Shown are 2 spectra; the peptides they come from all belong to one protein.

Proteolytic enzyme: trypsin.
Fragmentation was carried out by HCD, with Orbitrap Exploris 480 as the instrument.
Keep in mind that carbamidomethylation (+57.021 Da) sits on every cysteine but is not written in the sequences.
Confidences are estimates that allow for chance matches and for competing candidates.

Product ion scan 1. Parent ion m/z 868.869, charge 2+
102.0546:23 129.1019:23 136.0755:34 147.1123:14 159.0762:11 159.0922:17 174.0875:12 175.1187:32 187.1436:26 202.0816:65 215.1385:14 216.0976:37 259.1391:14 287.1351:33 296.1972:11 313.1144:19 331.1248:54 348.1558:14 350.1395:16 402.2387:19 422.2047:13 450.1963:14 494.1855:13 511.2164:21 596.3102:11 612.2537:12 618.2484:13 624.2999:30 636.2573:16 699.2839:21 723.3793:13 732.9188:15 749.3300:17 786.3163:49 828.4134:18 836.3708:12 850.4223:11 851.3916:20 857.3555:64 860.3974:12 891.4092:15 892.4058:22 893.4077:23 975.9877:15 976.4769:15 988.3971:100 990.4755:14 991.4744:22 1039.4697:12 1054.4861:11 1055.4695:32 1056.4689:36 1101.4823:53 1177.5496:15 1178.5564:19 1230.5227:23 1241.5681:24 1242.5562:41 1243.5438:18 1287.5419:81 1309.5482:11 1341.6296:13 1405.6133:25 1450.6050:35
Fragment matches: 175.1187 = y1 +R, 612.2537 = y4 +YNC, 699.2839 = y5 +S, 786.3163 = y6 +S, 857.3555 = y7 +A, 988.3971 = y8 +M, 1101.4823 = y9 +I, 1230.5227 = y10 +E, 1287.5419 = y11 +G, 1450.6050 = y12 +Y, 159.0762 = b2 +SA, 216.0976 = b3 +G, 287.1351 = b4 +A, 450.1963 = b5 +Y, 636.2573 = b7 +GE, 618.2484 = b7-H2O, 259.1391 = a4, 422.2047 = a5, 102.0546 = E immonium, 136.0755 = Y immonium
Candidates:
- SAGAYGEIMASSYNCR, probability 0.99

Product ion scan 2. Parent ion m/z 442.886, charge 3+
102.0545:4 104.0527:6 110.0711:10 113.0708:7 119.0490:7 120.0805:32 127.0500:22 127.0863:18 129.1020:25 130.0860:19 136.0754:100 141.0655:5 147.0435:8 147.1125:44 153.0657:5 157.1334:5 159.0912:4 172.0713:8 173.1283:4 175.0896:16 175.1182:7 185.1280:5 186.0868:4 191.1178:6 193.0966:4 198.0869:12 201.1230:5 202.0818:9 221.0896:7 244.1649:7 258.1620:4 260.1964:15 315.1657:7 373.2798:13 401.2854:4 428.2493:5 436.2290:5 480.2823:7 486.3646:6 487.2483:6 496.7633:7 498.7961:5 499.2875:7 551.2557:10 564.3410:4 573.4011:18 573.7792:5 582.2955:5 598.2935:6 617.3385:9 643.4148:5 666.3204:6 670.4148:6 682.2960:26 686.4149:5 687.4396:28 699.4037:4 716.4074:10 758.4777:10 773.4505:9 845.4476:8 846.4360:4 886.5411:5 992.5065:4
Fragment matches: 147.1125 = y1 +K, 480.2823 = y4 +YAV, 617.3385 = y5 +H, 716.4074 = y6 +V, 845.4476 = y7 +E, 992.5065 = y8 +F, 496.7633 = y8++, 582.2955 = y10++ +GN, 221.0896 = b2 +YG, 129.1020 = y1-H2O, 130.0860 = y1-NH3, 573.7792 = y10-NH3++, 193.0966 = a2, 102.0545 = E immonium, 110.0711 = H immonium, 120.0805 = F immonium, 136.0754 = Y immonium
Candidates:
- YGNFEVHYAVK, probability 0.99

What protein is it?
Diaminopimelate decarboxylase (lysA, A0AAQ0LU00, Bacteroides intestinalis).

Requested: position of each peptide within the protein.
YGNFEVHYAVK (39-49), SAGAYGEIMASSYNCR (359-374).

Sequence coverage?
That is 27 of 386 residues, so 7%.